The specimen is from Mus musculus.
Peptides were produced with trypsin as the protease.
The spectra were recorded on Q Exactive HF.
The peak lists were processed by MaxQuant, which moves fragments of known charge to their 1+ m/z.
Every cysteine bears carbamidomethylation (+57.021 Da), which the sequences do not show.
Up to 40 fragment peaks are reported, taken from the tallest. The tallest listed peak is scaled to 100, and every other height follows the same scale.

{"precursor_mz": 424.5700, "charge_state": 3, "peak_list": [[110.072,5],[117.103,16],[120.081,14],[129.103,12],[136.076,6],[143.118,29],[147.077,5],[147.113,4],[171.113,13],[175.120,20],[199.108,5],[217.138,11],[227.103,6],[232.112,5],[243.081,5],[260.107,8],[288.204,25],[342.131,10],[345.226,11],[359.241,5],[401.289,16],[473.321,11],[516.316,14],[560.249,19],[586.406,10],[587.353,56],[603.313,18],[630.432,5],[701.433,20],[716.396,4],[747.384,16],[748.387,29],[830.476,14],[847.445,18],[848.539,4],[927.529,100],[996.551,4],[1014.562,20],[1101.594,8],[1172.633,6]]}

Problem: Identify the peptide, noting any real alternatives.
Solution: VASSPEDLKLGR
Estimated confidence: high

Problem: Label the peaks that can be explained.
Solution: 143.118 (a2), 171.113 (b2), 175.120 (y1), 199.108 (internal PE-CO), 227.103 (internal PE), 342.131 (internal PED), 345.226 (y3), 473.321 (y4), 586.406 (y5), 701.433 (y6), 830.476 (y7), 927.529 (y8), 996.551 (y9-H2O), 1014.562 (y9), 1101.594 (y10), 1172.633 (y11)

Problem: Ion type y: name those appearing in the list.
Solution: y1, y3, y4, y5, y6, y7, y8, y9, y10 and y11.

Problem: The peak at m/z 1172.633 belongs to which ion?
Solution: For m/z 1172.633, the assignment is y11: the last 11 residues (ASSPEDLKLGR), charge 1+.

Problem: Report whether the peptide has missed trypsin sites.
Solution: Cleavage was missed after K9, for a total of 1.